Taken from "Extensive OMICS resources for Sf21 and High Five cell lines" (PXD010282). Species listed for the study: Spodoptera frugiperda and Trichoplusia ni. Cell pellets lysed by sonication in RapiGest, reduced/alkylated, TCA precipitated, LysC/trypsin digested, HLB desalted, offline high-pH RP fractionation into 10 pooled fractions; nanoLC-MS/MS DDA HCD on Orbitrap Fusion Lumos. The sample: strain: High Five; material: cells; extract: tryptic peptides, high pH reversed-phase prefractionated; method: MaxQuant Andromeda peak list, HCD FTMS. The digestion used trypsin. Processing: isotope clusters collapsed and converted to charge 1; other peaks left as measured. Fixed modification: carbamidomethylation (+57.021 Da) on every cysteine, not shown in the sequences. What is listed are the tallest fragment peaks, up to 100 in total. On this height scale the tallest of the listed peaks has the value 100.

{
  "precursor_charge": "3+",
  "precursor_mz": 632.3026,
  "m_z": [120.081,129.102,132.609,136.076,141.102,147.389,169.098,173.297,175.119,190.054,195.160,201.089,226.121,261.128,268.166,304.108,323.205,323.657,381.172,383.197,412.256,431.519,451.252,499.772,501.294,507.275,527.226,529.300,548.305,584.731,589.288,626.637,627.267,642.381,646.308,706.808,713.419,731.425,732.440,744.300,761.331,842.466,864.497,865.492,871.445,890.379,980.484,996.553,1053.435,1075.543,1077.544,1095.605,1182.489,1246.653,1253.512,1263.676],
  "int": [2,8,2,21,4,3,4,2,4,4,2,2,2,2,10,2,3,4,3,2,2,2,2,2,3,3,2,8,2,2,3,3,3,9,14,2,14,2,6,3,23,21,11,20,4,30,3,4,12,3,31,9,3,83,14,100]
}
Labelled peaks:
175.12 y1+
589.29 y4+
646.31 y5+
323.66 y5++
761.33 y6+
381.17 y6++
890.38 y7+
1053.44 y8+
527.23 y8++
1182.49 y9+
1253.51 y10+
627.27 y10++
529.30 b5+
642.38 b6+
713.42 b7+
842.47 b8+
744.30 y6-NH3+
169.10 b2-NH3+
626.64 p-NH3+++
136.08 Y immonium
Best candidate: KGETIIAEYEDGNHYR
Reliability: confident
Modified residues: none | Chemical formula: C82H123N23O29 | Error: +0.1 ppm | Share of listed intensity explained: 36% | Bonds covered: 9 of 15 | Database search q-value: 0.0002 | Protein match: Uncharacterized protein LOC113509034 isoform X3 (LOC113509034, A0A7E5X655) | Location: 768-783